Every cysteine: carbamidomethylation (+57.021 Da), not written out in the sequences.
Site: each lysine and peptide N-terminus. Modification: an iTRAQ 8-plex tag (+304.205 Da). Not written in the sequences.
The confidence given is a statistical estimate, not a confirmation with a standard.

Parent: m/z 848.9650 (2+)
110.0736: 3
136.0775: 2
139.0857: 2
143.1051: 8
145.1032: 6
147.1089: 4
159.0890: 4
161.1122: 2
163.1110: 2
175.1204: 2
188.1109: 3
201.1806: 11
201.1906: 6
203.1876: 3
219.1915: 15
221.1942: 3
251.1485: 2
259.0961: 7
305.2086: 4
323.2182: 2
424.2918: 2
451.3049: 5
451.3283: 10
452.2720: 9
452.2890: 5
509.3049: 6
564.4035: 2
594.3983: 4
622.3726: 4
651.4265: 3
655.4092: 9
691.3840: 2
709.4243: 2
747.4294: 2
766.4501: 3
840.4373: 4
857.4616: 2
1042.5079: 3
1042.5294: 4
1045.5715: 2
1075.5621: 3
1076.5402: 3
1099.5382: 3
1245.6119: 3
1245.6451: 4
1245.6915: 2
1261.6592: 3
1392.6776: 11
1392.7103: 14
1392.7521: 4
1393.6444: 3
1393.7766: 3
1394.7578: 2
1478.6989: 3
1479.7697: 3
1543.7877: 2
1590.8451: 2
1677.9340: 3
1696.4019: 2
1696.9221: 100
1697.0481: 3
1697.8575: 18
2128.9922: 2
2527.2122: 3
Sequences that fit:
1. FGISMSDGFK (probable)
Modifications: only the fixed ones | Monoisotopic mass: 1695.9116 Da | Mass error: +2.3 ppm | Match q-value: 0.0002 | Observed mass: 1695.915 Da
Peak annotations:
- y3, 655.4092
- y5, 857.4616
- y9, 1245.6451
- b1, 452.2890
- b2, 509.3049
- b4, 709.4243
- b7, 1042.5079
- b8, 1099.5382
- a1, 424.2918
- a3, 594.3983
- precursor-NH3++, 840.4373
- precursor, 1696.9221

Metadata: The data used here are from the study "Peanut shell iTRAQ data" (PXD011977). Derived from Arachis hypogaea. Conditions of this sample: run type: fraction series; material: shell; extract: high-pH reversed-phase peptide fraction; itraq channels: mixed treatment conditions. Proteolysis was carried out with trypsin. Spectra were acquired on TripleTOF 5600.